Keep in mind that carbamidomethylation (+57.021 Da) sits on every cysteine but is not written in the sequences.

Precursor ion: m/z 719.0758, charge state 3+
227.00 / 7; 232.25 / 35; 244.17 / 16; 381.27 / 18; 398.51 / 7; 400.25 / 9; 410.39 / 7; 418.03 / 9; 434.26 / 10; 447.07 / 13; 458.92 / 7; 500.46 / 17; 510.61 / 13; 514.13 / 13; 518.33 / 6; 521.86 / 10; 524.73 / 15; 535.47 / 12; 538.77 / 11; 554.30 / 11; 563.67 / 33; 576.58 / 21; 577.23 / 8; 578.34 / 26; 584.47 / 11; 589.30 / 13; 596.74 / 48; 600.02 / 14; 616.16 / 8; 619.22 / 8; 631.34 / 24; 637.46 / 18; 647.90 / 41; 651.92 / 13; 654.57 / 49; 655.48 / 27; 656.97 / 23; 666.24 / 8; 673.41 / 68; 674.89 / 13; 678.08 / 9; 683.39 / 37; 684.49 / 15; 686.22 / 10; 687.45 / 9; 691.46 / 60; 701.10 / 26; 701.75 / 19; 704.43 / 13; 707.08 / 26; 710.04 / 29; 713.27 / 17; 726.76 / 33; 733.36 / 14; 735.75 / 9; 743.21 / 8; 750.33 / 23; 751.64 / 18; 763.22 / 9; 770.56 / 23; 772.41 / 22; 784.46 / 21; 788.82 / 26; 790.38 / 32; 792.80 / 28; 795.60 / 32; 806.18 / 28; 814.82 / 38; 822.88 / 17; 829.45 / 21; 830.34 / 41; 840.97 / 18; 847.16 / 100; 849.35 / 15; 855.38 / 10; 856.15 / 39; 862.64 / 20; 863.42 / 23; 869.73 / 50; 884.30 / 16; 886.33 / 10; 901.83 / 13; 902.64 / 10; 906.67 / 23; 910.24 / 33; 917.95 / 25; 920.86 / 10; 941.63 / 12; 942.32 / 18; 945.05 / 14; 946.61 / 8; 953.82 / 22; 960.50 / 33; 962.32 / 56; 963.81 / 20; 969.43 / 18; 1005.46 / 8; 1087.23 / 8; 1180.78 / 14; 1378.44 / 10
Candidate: IDTTKPLSILLLGVDTGADGR
Confidence: confident
PTMs: none
Explained intensity: 26%
From protein: Transcriptional attenuator, cell envelope-related, LytR family (lp_0290, F9UTP5)
Location: 51-71
Protein's organism: Lactiplantibacillus plantarum
Measured neutral mass: 2154.206 Da
Residues the ladder does not order: I1-P6, L7-I9, D15-T16, A18-D19, G20-R21
Ion assignments:
y2: 232.25
y4-H2O: 400.25
y4: 418.03
b13^2+: 683.39
y7: 691.46
prec-H2O^3+: 713.27
b14^2+: 733.36
y15^2+: 750.33
y8-H2O: 772.41
y8: 790.38
y9-H2O: 829.45
b16^2+: 840.97
y9: 847.16
b17^2+: 869.73
y10: 960.50
b19^2+: 962.32
b9: 969.43

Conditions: Source species: Lactiplantibacillus plantarum WCFS1. The sample: strain: WCFS1; material: culture supernatant proteins; medium: chemically defined medium; extract: TCA precipitation, SDS-PAGE gel slices; genotype: lgt deletion mutant; fraction: gel slice 5. The peptides come from proteins digested with trypsin. MS/MS on LTQ Orbitrap, fragmentation by CID. Fragment masses are of low resolution, good to about 0.5 m/z.